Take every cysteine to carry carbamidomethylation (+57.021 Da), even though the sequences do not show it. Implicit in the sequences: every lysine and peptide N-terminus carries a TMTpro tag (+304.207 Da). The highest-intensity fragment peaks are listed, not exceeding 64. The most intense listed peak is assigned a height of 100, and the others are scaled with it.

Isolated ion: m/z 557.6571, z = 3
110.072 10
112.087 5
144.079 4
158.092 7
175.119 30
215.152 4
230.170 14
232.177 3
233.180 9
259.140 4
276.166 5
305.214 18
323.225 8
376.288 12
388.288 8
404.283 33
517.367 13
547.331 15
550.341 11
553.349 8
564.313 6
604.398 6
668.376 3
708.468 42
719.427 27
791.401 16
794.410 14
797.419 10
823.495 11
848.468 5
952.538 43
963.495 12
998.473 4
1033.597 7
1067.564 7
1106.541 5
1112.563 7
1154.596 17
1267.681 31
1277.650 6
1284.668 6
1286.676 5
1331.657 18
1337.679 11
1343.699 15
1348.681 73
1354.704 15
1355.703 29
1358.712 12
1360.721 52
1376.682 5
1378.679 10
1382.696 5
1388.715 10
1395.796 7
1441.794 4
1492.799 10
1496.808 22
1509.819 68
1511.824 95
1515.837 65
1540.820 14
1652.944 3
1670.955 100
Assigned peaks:
y1 +R	175.119
y2 +T	276.166
y3 +K	708.468
y4 +D	823.495
y5 +E	952.538
y6 +D	1067.564
y7 +S	1154.596
y8 +L	1267.681
b1 +V	404.283
b2 +L	517.367
b3 +S	604.398
b4 +D	719.427
b5 +E	848.468
b6 +D	963.495
b7 +K	1395.796
y1-NH3	158.092
y2-NH3	259.140
a1	376.288
precursor	1670.955
R-NH3 immonium	112.087
intact tag	305.214
Call: VLSDEDKTR (confident)
Modified residues: only the fixed ones
Error: -0.1 ppm
Explained intensity: 38%
Organism: Python bivittatus
Measured neutral mass: 1669.949 Da

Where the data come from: Species of origin: Python bivittatus. The sample was digested using trypsin. The instrument in this experiment was Q Exactive HF-X. Peaks come from MaxQuant's processed lists, in which most multiply charged fragments are given as 1+.